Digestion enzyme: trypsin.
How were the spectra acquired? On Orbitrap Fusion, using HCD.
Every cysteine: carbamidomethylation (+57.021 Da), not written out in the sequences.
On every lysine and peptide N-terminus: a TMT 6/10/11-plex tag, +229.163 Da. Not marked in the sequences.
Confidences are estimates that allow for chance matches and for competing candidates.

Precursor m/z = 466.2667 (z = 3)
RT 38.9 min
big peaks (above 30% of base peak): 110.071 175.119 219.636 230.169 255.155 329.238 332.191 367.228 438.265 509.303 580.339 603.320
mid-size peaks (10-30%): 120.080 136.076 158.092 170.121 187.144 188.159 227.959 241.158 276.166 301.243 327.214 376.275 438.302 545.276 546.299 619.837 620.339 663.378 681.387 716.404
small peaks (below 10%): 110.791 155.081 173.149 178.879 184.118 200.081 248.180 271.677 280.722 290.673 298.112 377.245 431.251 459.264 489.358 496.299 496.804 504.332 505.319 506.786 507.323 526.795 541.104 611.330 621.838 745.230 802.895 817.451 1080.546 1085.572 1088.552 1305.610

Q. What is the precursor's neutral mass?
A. Using (m/z − 1.00728) × 3, the mass is 1395.778 Da.

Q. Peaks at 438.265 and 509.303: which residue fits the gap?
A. Subtraction gives 71.038, which matches the residue mass of alanine (A) (71.037).

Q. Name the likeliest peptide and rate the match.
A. HAAATLGSGNLR
Est. probability: 99%

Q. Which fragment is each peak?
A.
| m/z | ion |
|---|---|
| 110.071 | immonium H |
| 158.092 | y1-NH3 |
| 175.119 | y1 |
| 184.118 | b1++ |
| 219.636 | b2++ |
| 230.169 | intact tag |
| 255.155 | b3++ |
| 290.673 | b4++ |
| 332.191 | b5-H2O++ |
| 367.228 | b1 |
| 438.265 | b2 |
| 459.264 | y4 |
| 509.303 | b3 |
| 546.299 | y5 |
| 580.339 | b4 |
| 603.320 | y6 |
| 663.378 | b5-H2O |
| 681.387 | b5 |
| 716.404 | y7 |
| 817.451 | y8 |

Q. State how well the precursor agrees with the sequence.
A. The calculated m/z comes out at 466.2668, for an error of -0.2 ppm.